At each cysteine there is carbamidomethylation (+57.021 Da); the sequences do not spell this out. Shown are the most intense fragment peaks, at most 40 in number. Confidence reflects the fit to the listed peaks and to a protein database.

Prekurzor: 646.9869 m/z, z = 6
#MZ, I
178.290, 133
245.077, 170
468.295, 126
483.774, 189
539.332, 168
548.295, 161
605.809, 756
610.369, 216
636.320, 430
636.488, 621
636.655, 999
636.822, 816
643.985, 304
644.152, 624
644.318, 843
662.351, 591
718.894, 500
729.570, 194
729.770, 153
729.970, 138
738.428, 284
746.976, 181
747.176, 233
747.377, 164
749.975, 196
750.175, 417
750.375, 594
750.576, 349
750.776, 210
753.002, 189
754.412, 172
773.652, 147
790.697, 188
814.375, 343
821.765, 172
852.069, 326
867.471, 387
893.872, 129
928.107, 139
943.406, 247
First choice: MSM[+15.9949]GHEVVGHWFNEEVKENLALLDEVEQAAHALK, probability 60% or M[+15.9949]SMGHEVVGHWFNEEVKENLALLDEVEQAAHALK, probability 25%
Too few site-determining ions to place the modification firmly.
Protein: UPF0231 protein YacL (yacL, P0A8E6); Protein positions: 17-50; Measured neutral mass: 3875.878 Da
What each peak is under the best match: 245.08 is int(DE), 468.30 is y4, 483.77 is y9(2+), 539.33 is y5, 548.30 is y10(2+), 605.81 is y11(2+), 610.37 is y6, 636.32 is parent-64(6+), 636.49 is parent-64(6+)+i, 636.66 is parent-64(6+)+2i, 636.82 is parent-64(6+)+3i, 643.99 is parent-18(6+), 644.15 is parent-17(6+), 644.32 is parent-17(6+)+i, 662.35 is y12(2+), 718.89 is y13(2+), 738.43 is y7, 753.00 is b19(3+), 754.41 is y14(2+), 790.70 is b20(3+), 814.38 is b21(3+), 821.77 is y22(3+), 852.07 is b22(3+), 867.47 is y8, 893.87 is b15(2+), 928.11 is b24(3+), 943.41 is b16(2+)

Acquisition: Species sampled: Escherichia coli. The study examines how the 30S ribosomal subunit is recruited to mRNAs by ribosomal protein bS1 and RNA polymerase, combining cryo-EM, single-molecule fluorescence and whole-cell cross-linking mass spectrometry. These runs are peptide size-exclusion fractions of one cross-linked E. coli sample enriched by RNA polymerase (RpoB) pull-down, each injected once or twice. Conditions of this sample: fraction: peptide SEC fraction 5. Peptides were generated by digestion with trypsin. Measured on Orbitrap Fusion Lumos (HCD).